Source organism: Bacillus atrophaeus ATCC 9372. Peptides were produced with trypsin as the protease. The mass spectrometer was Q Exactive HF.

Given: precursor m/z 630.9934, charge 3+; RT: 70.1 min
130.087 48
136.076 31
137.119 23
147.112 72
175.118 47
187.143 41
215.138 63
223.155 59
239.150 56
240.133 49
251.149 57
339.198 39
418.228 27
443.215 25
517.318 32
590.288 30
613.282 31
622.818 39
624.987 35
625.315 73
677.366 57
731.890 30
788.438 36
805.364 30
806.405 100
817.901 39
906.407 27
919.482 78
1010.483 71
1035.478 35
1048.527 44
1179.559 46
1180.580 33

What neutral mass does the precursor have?
1889.958 Da, obtained as 3 × (m/z − 1.00728).

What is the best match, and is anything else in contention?
QKVVEQMELEMKEAAK - 0.99

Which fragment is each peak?
130.087 (y1-NH3); 147.112 (y1); 239.150 (b2-H2O); 240.133 (b2-NH3); 339.198 (b3-NH3); 418.228 (y4); 590.288 (y10++); 624.987 (precursor-H2O+++); 625.315 (precursor-NH3+++); 677.366 (y6); 806.405 (y7); 817.901 (y14++); 919.482 (y8); 1048.527 (y9); 1179.559 (y10)

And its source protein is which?
UvrABC system protein B (uvrB, A0ABM5M1J6), residues 625 to 640.

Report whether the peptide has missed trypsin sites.
2 missed: after K2 and K12.

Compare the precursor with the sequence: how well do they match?
Referenced to the computed m/z of 630.9936, the error is -0.4 ppm.

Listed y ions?
y1, y4, y6, y7, y8, y9, y10 and y14.